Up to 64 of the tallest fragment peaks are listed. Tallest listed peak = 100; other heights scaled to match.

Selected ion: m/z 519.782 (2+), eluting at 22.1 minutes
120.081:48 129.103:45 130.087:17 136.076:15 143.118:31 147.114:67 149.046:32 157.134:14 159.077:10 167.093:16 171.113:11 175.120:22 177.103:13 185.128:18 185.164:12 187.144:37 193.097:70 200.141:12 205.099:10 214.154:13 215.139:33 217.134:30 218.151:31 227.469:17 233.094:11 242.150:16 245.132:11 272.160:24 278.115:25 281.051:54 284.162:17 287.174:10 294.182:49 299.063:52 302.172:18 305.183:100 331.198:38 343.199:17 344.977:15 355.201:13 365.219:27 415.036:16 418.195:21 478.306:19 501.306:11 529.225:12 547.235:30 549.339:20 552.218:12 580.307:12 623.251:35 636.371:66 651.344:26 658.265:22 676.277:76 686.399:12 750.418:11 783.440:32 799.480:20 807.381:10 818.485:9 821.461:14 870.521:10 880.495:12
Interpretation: [+57.0215]-YGIVAFPSK
How sure: uncertain, 45%
Also possible: none in contention
Measured neutral mass: 1037.549 Da
Peak assignments:
120.081 48 Imm-F
129.103 45 y1-H2O+
130.087 17 y1-NH3+
136.076 15 Imm-Y
143.118 31 unknown
147.114 67 y1+
149.046 32 unknown
157.134 14 unknown
159.077 10 unknown
167.093 16 unknown
171.113 11 unknown
175.120 22 unknown
177.103 13 unknown
185.128 18 unknown
185.164 12 unknown
187.144 37 unknown
193.097 70 a1+
200.141 12 unknown
205.099 10 unknown
214.154 13 unknown
215.139 33 unknown
217.134 30 unknown
218.151 31 unknown
227.469 17 unknown
233.094 11 unknown
242.150 16 unknown
245.132 11 unknown
272.160 24 unknown
278.115 25 b2+
281.051 54 unknown
284.162 17 unknown
287.174 10 unknown
294.182 49 unknown
299.063 52 unknown
302.172 18 unknown
305.183 100 unknown
331.198 38 y3+
343.199 17 unknown
344.977 15 unknown
355.201 13 unknown
365.219 27 unknown
415.036 16 unknown
418.195 21 unknown
478.306 19 unknown
501.306 11 unknown
529.225 12 unknown
547.235 30 unknown
549.339 20 unknown
552.218 12 unknown
580.307 12 unknown
623.251 35 unknown
636.371 66 unknown
651.344 26 unknown
658.265 22 unknown
676.277 76 unknown
686.399 12 unknown
750.418 11 unknown
783.440 32 unknown
799.480 20 unknown
807.381 10 unknown
818.485 9 y8+
821.461 14 unknown
870.521 10 unknown
880.495 12 unknown

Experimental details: Protein digestion was performed with trypsin. The instrument in this experiment was Q Exactive HF; ions were fragmented by HCD.